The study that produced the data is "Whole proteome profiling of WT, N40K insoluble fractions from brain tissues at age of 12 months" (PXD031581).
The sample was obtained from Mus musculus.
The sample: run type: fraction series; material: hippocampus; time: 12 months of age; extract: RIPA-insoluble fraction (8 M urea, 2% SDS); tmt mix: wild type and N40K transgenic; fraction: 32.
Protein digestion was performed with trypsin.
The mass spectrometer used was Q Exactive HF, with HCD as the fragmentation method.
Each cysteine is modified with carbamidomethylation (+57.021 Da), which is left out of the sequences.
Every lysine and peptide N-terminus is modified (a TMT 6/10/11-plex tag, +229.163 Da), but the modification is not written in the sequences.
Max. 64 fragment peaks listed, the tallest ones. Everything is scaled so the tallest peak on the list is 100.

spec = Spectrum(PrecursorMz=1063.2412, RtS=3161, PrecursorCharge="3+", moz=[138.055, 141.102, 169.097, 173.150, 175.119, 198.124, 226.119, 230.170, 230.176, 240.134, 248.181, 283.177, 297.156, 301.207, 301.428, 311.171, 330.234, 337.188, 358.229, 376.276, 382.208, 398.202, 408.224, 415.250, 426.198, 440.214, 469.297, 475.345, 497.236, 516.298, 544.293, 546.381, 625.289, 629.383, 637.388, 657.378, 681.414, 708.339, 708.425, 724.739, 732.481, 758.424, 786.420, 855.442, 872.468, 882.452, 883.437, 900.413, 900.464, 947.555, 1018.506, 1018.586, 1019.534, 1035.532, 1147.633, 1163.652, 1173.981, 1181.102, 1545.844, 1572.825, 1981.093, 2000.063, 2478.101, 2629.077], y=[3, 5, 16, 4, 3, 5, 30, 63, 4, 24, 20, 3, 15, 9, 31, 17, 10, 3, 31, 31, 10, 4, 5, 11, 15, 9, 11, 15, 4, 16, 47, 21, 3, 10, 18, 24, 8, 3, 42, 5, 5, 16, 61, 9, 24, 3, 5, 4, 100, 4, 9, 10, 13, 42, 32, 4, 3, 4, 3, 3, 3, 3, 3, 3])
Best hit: APAPAAPAAAEPQAEAPAAAASSEQSVAVK
Posterior probability: 90%
Modifications: only the fixed ones
Chemical formula: C133[13C]8H229N35[15N]2O46
Calculated monoisotopic mass: 3186.6927 Da
Precursor mass error: +2.9 ppm
Intensity explained: 41%
Bond coverage: 13 of 29
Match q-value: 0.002
Source protein: Brain acid soluble protein 1 (Basp1, Q91XV3)
Species: Mus musculus
Measured neutral mass: 3186.702 Da
Assignments: 230.170 tag ion, 708.425 b6, 1147.633 b11, 376.276 y1, 358.229 y5-NH3++, 240.134 internal APA, 546.381 y3, 637.388 b5, 311.171 internal APAA, 426.198 internal AEPQ, 475.345 y2, 297.156 internal PQA, 469.297 b3, 1018.586 b10, 382.208 internal PAAAA, 440.214 internal PAAAE, 301.207 b1, 732.481 y5, 408.224 internal PAPAA, 497.236 internal PQAEA, 1163.652 y9, 947.555 b9, 1572.825 b15, 337.188 internal PAPA